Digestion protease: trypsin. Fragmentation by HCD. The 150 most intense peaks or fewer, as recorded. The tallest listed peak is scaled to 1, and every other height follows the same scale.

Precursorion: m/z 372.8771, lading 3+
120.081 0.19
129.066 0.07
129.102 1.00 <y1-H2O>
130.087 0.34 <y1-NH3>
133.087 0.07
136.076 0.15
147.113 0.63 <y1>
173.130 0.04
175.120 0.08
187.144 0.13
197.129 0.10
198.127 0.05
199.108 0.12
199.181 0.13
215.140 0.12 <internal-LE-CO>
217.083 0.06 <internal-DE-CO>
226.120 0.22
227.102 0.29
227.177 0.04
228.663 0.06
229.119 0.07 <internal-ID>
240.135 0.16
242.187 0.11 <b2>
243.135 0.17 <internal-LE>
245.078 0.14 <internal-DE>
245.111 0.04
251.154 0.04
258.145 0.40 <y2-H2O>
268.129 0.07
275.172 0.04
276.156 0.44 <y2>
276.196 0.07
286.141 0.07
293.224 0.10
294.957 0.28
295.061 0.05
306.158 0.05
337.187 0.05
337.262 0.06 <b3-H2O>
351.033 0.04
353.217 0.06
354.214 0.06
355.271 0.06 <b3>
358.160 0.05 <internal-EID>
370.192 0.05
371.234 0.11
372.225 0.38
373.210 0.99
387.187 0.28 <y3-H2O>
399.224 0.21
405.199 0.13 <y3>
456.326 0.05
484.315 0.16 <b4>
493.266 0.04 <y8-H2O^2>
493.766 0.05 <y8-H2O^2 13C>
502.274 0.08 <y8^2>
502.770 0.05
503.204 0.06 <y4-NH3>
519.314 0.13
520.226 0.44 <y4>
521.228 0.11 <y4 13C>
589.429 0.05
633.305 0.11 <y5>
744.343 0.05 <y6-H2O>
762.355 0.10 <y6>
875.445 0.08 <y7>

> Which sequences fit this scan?
LKLEIDEEK
Reliability: secure, 98%

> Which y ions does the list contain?
y1, y2, y3, y4, y5, y6, y7 and y8.

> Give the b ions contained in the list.
b2, b3 and b4.